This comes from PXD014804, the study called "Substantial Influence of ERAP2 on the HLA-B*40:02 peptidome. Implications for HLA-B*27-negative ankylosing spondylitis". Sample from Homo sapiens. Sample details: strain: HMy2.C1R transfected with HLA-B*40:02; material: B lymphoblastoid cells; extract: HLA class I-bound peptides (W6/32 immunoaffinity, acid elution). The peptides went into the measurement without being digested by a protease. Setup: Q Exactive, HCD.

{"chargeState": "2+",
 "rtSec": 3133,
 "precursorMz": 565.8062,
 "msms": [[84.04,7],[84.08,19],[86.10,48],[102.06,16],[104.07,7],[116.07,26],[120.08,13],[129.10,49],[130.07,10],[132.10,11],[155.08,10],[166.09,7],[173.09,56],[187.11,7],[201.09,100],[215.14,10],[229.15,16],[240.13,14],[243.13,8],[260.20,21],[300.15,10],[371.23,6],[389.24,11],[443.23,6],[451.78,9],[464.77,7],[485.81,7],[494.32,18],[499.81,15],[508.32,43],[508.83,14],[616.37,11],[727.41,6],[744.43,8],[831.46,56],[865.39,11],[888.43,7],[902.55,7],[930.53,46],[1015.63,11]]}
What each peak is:
| m/z | ion |
|---|---|
| 201.09 | b2 |
| 831.46 | y7 |
| 173.09 | a2 |
| 86.10 | imm L/I |
| 930.53 | y8 |
| 260.20 | y2 |
| 84.08 | imm K-NH3 |
| 102.06 | imm E |
| 616.37 | y5 |
| 389.24 | y3 |
| 132.10 | y1 |
| 300.15 | b3 |
| 215.14 | int(IE-CO) |
| 744.43 | y6 |
| 243.13 | int(IE) |
| 187.11 | int(VS) |
| 84.04 | imm E-H2O |
| 371.23 | y3-H2O |
| 443.23 | int(SQNI) |
| 727.41 | y6-NH3 |
Possible identities:
1. AEVSQNIEKL | 0.99
Modifications: none
Molecular formula: C48H83N13O18
Theoretical neutral mass: 1129.5979 Da
Error: -0.0 ppm
Intensity explained: 61%
Cleavages seen: 7 of 9
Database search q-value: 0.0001
Protein: Formin-binding protein 1 (FNBP1, Q96RU3)
Taxon: Homo sapiens